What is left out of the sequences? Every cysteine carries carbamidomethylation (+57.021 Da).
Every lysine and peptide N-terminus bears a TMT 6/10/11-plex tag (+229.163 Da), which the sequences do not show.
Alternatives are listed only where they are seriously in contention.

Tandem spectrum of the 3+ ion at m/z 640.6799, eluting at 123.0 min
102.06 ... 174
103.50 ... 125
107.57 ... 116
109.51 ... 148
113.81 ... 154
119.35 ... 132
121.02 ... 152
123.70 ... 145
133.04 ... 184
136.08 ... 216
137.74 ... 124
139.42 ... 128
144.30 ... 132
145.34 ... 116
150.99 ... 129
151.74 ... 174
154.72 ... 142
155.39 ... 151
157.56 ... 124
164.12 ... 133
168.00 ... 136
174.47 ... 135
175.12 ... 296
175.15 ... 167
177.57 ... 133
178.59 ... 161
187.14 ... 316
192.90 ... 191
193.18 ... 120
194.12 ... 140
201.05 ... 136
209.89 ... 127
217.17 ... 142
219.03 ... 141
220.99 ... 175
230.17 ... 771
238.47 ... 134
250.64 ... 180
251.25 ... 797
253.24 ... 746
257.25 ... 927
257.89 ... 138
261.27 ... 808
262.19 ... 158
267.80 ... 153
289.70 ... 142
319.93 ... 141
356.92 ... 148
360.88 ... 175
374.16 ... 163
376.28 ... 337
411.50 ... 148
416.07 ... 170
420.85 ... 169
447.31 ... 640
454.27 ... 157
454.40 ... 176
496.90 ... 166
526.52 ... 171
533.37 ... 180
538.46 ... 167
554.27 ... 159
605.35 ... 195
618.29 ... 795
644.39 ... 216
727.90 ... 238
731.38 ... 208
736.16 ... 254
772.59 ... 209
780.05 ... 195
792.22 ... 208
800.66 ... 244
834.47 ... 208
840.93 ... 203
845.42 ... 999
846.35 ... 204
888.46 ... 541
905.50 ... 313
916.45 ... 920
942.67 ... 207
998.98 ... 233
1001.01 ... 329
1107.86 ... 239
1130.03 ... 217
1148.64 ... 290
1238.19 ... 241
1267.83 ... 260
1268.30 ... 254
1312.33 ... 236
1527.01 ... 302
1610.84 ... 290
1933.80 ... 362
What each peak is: 376.28 y1, 447.31 y2, 834.47 y5, 905.50 y6, 618.29 b4, 731.38 b5, 845.42 b7, 916.45 b8, 888.46 a8, 133.04 imm(C(cam)), 230.17 cleaved tag
Peptide call: GDTDIGGAVACNLAK 99%
PTMs: only the fixed ones
Molecular formula: C75[13C]8H140N20[15N]2O27S
Protein: NmrA-like family domain-containing protein 1 (MGAL_10B052583, A0A8B6GK15)
Taxon: Mytilus galloprovincialis
Order not fixed by the main ion series: G1-D4, C11-L13

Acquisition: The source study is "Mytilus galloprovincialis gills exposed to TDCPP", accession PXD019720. This one is from Mytilus galloprovincialis. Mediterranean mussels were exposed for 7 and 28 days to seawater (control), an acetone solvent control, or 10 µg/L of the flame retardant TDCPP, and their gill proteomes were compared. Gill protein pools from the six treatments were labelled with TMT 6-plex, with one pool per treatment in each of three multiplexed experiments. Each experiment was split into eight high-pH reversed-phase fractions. The sample: run type: fraction series; material: gills; mixed conditions: control, solvent control (acetone) and TDCPP 10 µg/L at 7 and 28 days; extract: high pH reversed-phase peptide fraction; fraction: fraction 4. The protease here was trypsin. MS used: LTQ Orbitrap Elite.